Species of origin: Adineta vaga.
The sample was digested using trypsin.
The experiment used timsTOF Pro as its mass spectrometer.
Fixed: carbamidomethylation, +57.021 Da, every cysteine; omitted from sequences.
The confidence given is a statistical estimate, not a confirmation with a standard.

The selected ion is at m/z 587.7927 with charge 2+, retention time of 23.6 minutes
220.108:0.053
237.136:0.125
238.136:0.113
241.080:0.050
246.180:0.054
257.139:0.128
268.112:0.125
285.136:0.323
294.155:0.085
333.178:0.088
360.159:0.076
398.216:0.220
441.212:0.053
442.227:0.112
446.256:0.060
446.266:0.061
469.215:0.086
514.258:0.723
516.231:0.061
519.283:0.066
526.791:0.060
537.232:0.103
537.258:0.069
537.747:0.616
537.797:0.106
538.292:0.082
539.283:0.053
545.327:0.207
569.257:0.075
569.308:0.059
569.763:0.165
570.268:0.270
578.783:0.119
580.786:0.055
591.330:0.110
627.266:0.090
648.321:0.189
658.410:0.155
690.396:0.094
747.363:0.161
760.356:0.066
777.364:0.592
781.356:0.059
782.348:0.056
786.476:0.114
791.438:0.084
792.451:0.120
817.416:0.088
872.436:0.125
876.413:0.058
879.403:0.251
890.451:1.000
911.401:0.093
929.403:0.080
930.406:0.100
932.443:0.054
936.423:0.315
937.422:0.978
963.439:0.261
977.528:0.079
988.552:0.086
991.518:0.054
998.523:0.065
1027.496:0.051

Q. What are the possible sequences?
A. FHLEEEGSVK
Probability correct: 99%
Alternatives: nothing close

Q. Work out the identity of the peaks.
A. y8 (890.451) | y9 2+ (514.258) | y7 (777.364) | b2 (285.136) | b3 (398.216) | y6 (648.321) | a2 (257.139) | y8-H2O (872.436) | precursor-H2O 2+ (578.783) | b8-H2O (911.401) | b8 (929.403) | y5 (519.283) | y2 (246.180) | y9 (1027.496)

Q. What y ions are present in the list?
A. y2, y5, y6, y7, y8 and y9.

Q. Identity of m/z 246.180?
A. m/z 246.180 = y2; the last 2 residues (VK), charge 1+.

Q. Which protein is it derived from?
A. Phosphoglycerate kinase (EDS130_LOCUS19870, A0A814P124, Adineta ricciae), residues 132 to 141 (other genes whose proteins hold it: 5).

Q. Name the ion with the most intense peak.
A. Assignment for m/z 890.451: y8, i.e. the last 8 residues (LEEEGSVK), charge 1+.